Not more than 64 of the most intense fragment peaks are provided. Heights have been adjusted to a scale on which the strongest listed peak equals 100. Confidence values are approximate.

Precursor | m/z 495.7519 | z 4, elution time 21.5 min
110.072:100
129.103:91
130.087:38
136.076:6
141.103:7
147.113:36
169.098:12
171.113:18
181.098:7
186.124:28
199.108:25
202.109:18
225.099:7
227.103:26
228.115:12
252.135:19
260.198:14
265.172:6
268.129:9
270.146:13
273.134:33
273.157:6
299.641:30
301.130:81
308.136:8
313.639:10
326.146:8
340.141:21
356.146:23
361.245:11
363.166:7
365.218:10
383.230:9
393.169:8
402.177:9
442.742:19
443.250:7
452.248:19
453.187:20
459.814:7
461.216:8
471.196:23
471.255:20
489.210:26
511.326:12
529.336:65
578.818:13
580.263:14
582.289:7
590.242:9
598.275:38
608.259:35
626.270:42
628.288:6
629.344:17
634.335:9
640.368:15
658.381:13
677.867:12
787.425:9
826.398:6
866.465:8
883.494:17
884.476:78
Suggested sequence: HYTSHPTSGKPEQ[+0.9840]PATLK [99%]
Calculated monoisotopic mass: 1978.9749 Da | Explained intensity: 84% | Backbone bonds with an ion: 13 of 17 | Protein: E3 ubiquitin-protein ligase SH3RF2 (SH3RF2, Q8TEC5) | Location: 655-672
Fragment annotation: 147.113 (y1), 260.198 (y2), 361.245 (y3), 529.336 (y5), 265.172 (y5++), 658.381 (y6), 787.425 (y7), 884.476 (y8), 442.742 (y8++), 578.818 (y11++), 629.344 (y12++), 677.867 (y13++), 452.248 (y13+++), 301.130 (b2), 402.177 (b3), 489.210 (b4), 626.270 (b5), 313.639 (b5++), 129.103 (y1-H2O), 130.087 (y1-NH3), 511.326 (y5-H2O), 640.368 (y6-H2O), 866.465 (y8-H2O), 471.196 (b4-H2O), 608.259 (b5-H2O), 273.134 (a2), 461.216 (a4), 598.275 (a5), 141.103 (internal PA-CO), 169.098 (internal PA), 171.113 (internal PT-CO), 181.098 (internal PT-H2O), 186.124 (internal GK), 199.108 (internal PT), 225.099 (internal SH), 227.103 (internal PE), 252.135 (internal PAT-H2O), 270.146 (internal PAT), 273.157 (internal SGK), 308.136 (internal TSH-H2O), 326.146 (internal TSH), 356.146 (internal PEQ[+0.9840]), 383.230 (internal PATL), 471.255 (internal PTSGK), 110.072 (H immonium), 136.076 (Y immonium)

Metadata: Species sampled: Homo sapiens. The digestion used trypsin. Fragmentation = HCD.